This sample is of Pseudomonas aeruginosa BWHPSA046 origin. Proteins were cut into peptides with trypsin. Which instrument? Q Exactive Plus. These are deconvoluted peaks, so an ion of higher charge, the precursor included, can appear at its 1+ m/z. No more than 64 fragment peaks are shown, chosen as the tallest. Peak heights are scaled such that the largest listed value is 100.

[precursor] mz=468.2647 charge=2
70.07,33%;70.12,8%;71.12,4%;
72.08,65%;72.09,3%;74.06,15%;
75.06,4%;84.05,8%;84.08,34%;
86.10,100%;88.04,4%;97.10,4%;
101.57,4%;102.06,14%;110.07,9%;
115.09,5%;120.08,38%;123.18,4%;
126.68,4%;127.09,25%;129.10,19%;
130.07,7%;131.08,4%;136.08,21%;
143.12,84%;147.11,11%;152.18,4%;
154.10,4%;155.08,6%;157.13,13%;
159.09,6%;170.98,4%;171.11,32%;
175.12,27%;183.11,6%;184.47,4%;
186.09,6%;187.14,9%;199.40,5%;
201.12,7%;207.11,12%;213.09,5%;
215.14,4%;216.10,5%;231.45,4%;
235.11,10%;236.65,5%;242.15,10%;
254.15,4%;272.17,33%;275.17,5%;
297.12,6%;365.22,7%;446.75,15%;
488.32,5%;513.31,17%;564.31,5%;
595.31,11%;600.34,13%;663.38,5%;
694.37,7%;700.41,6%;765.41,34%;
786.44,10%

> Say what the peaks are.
{"72.08": "imm V", "74.06": "imm T", "84.05": "imm E-H2O", "84.08": "imm K-NH3", "86.10": "imm L/I", "102.06": "imm E", "120.08": "imm F", "129.10": "y1-H2O", "143.12": "a2", "147.11": "y1", "171.11": "b2", "183.11": "int(VT-H2O)", "201.12": "int(VT)", "242.15": "b3", "365.22": "y3", "595.31": "y5", "694.37": "y6", "765.41": "y7"}

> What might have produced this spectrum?
GIAVTEAFK
Match probability: 0.90

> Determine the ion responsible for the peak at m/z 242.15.
m/z 242.15 represents b3, namely the first 3 residues (GIA), charge 1+.

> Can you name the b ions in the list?
b2 and b3.

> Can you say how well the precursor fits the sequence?
The calculated m/z comes out at 468.2635, for an error of +2.6 ppm.